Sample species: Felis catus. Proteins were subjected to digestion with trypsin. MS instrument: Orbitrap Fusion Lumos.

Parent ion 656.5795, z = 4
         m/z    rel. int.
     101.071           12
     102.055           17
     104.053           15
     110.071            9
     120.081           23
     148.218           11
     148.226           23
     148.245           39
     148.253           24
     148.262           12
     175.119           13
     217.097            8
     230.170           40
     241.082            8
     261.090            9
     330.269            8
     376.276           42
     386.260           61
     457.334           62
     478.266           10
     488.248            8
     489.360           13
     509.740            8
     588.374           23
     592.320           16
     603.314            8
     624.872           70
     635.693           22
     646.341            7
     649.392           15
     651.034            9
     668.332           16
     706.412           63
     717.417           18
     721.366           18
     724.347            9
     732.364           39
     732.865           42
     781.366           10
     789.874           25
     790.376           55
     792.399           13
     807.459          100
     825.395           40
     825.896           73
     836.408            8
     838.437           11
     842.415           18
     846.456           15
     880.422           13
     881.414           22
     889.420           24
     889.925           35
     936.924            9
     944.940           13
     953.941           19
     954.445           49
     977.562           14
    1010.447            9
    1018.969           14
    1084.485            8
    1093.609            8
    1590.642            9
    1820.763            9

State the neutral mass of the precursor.
2622.289 Da, calculated as (m/z − 1.00728) × 4.

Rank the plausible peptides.
1. VK[TMT6plex]MEEQADQMRQQAEAFQAR - 99%

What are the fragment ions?
101.071 is imm(Q), 102.055 is imm(E), 104.053 is imm(M), 120.081 is imm(F), 175.119 is y1, 230.170 is intact tag, 457.334 is b2, 509.740 is y17^4+, 588.374 is b3, 592.320 is y5, 668.332 is y11^2+, 717.417 is b4, 721.366 is y6, 732.364 is y12^2+, 732.865 is y12^2+ isotope, 781.366 is y13-NH3^2+, 789.874 is y13^2+, 792.399 is y7, 825.395 is y14^2+, 825.896 is y14^2+ isotope, 846.456 is b5, 880.422 is y15-H2O^2+, 889.420 is y15^2+, 889.925 is y15^2+ isotope, 944.940 is y16-H2O^2+, 953.941 is y16^2+